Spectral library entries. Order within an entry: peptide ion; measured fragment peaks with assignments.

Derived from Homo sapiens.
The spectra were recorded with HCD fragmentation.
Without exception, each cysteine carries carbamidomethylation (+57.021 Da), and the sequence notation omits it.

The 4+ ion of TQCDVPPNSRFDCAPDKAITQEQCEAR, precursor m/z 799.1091
110.071 = 88
119.082 = 608
129.102 = 141
133.043 = 111 "imm(C(cam))"
136.076 = 164
145.060 = 84
173.055 = 147
175.118 = 66 "y1"
195.076 = 310
212.102 = 111 "b2-H2O"
213.087 = 71 "b2-NH3"
230.113 = 786 "b2"
237.123 = 96
246.156 = 134 "y2"
256.094 = 57
274.103 = 94
276.064 = 276 "internal-CD"
284.171 = 51
341.181 = 78 "internal-PDK"
347.137 = 106
375.132 = 219 "internal-CDV"
387.096 = 64
390.143 = 100 "b3"
505.169 = 163 "b4"
535.230 = 56 "y4"
604.237 = 62 "b5"
629.273 = 104
648.551 = 54
663.289 = 108 "y5"
667.325 = 83 "y11++"
693.315 = 129
719.829 = 64
728.835 = 139
769.847 = 55
773.367 = 85 "y13++"
773.868 = 116 "y13++ M+1"
785.371 = 112
792.327 = 119 "y6"
808.358 = 61
814.385 = 65
831.715 = 77 "y21+++"
836.037 = 51
857.364 = 81
858.049 = 75
858.391 = 191
864.062 = 999 "y22+++"
888.906 = 63 "y15++"
897.084 = 161 "y23+++"
898.073 = 129
898.394 = 111
915.897 = 53
919.067 = 78
919.390 = 222
935.428 = 122 "y24+++"
973.752 = 51
983.105 = 63
988.777 = 379 "y25+++"
1021.436 = 377 "y8"
1045.453 = 75
1134.519 = 195 "y9"
1205.556 = 146 "y10"
1247.566 = 80
1295.596 = 140 "y22++"
1419.574 = 51
Chance of being right: 99%